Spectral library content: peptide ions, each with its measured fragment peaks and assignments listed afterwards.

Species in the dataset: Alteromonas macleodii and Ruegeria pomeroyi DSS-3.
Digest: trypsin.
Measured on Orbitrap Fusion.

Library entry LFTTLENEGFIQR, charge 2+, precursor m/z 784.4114
157.133 20
175.119 70 y1
185.092 25
185.128 26
191.118 100
219.113 76
233.165 72 a2
261.160 45 b2
294.181 29
303.178 17 y2
378.129 55
416.261 17 y3
491.211 17
574.818 21
615.356 22
619.324 20
620.350 51 y5
712.340 28
748.364 23
749.385 29
752.415 34
827.371 20
863.436 49 y7
877.406 68
926.439 41
992.480 80 y8
1039.523 29
1047.512 35
1105.562 43 y9
1148.631 19
1162.543 21
1163.543 24
1206.611 31 y10
1254.614 19
1277.567 23
1278.566 28
1307.658 39 y11
1308.659 40 y11 isotope
1348.612 22
1349.606 26
Match probability: 99%